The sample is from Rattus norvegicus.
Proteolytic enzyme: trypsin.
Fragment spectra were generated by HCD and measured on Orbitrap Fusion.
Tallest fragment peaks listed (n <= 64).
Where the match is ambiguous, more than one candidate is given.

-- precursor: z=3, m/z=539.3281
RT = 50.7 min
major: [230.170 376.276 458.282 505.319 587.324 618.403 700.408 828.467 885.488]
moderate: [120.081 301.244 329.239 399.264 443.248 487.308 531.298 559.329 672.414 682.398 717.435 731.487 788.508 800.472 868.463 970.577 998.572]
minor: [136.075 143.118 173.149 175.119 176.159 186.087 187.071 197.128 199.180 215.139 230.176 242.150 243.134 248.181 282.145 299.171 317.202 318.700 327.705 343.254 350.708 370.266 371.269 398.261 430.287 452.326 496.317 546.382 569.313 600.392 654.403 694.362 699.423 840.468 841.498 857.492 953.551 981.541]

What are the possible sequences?
* [TMT6plex]-VEELQGLLEK[TMT6plex] [0.99]

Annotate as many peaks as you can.
b3 587.324
y2 505.319
b6 885.488
y3 618.403
y1 376.276
b4 700.408
cleaved tag 230.170
b2 458.282
b5 828.467
a3 559.329
y5 788.508
b1 329.239
y2-H2O 487.308
a4 672.414
b4-H2O 682.398
b7 998.572
b6-NH3 868.463
a5 800.472
a1 301.244
a7 970.577
y4 731.487
EL-CO internal 215.139
b3-H2O 569.313
a2 430.287
QG internal 186.087
EL internal 243.134
LQG internal 299.171
LQ internal 242.150
b7-NH3 981.541
a6 857.492
y3-H2O 600.392

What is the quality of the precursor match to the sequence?
The m/z calculates to 539.3272, so the error is +1.6 ppm.

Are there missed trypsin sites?
No missed sites.

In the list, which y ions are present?
y1, y2, y3, y4 and y5.

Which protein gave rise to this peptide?
Liprin-alpha-4 (Ppfia4, Q91Z80), residues 86 to 95.